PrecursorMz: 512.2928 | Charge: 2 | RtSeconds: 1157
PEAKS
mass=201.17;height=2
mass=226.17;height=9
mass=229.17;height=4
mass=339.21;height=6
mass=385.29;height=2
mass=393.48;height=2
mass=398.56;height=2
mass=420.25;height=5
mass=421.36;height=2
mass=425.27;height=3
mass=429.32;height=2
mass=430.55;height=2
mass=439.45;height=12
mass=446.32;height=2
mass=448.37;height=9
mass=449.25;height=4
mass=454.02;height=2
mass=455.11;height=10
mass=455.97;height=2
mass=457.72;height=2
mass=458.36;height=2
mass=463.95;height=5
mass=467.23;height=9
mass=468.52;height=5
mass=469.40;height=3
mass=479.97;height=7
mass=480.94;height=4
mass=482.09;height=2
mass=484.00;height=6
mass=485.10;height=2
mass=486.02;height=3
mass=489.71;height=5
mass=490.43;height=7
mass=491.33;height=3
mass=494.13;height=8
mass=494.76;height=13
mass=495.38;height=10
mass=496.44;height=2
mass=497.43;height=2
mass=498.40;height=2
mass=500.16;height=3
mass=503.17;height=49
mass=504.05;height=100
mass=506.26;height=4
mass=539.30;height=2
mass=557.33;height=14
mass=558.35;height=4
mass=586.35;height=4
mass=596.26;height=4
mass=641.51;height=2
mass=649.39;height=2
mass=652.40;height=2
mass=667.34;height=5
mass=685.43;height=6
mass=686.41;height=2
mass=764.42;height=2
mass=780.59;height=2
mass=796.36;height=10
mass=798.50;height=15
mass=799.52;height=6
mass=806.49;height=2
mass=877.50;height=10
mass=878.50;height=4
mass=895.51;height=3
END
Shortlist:
  PQLKHC[+57.0215]IK (confidence 0.99)
Elemental formula: C45H78N14O11S
Precursor mass error: +1.5 ppm
Share of listed intensity explained: 37%
Bond coverage: 6 of 7
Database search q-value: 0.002
Observed mass: 1022.571 Da
Identified fragments: parent-18^2 = 503.17; y(6) = 798.50; y(4) = 557.33; b(7)^2 = 439.45; b(7) = 877.50; b(2) = 226.17; b(4) = 467.23; b(3) = 339.21; y(5) = 685.43; y(6) isotope = 799.52; y(3) = 420.25; b(5)-18 = 586.35; y(4) isotope = 558.35; b(7) isotope = 878.50; y(5) isotope = 686.41; b(6) = 764.42; y(3) isotope = 421.36

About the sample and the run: Sample conditions: run type: standard; material: synthetic tryptic peptide pool. The fragmentation method was CID, and the measurements were made on Orbitrap Fusion ETD. Fragment masses are of low resolution, good to about 0.5 m/z. These are synthetic peptides, not a digest.